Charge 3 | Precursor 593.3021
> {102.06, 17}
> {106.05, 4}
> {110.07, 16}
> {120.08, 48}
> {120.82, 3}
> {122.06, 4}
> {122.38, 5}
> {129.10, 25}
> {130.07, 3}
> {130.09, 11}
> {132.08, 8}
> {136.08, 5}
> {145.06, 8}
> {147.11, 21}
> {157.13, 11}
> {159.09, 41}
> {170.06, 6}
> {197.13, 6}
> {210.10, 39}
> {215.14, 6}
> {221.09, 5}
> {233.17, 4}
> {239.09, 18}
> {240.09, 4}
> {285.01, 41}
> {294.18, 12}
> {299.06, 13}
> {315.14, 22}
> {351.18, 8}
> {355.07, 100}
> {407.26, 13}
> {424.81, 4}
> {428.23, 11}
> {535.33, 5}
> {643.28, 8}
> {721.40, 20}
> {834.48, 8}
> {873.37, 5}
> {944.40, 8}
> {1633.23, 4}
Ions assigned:
147.11,y1 +K
294.18,y2 +F
407.26,y3 +L
535.33,y4 +Q
721.40,y5 +W
834.48,y6 +I
351.18,b3 +VNH
643.28,b5 +YE
873.37,b7 +TE
944.40,b8 +A
129.10,y1-H2O
130.09,y1-NH3
428.23,internal IWQ
102.06,imm. E
110.07,imm. H
120.08,imm. F
136.08,imm. Y
159.09,imm. W
First choice: VNHYETEAIWQLFK
Assignment confidence: firm
Monoisotopic mass: 1776.8835 Da | Mass error: +0.5 ppm | Matched intensity: 47% | Bond coverage: 9 of 13 | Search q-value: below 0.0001 | Protein: Threonylcarbamoyladenosine tRNA methylthiotransferase MtaB (mtaB, P54462) | Location: 13-26 | Protein's organism: Bacillus subtilis | Precursor neutral mass: 1776.884 Da

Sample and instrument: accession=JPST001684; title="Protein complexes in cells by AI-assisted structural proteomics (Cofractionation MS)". Organism(s): Bacillus subtilis subsp. subtilis str. 168. Conditions of this sample: strain: 168. For digestion, trypsin was used. MS instrument: Q Exactive.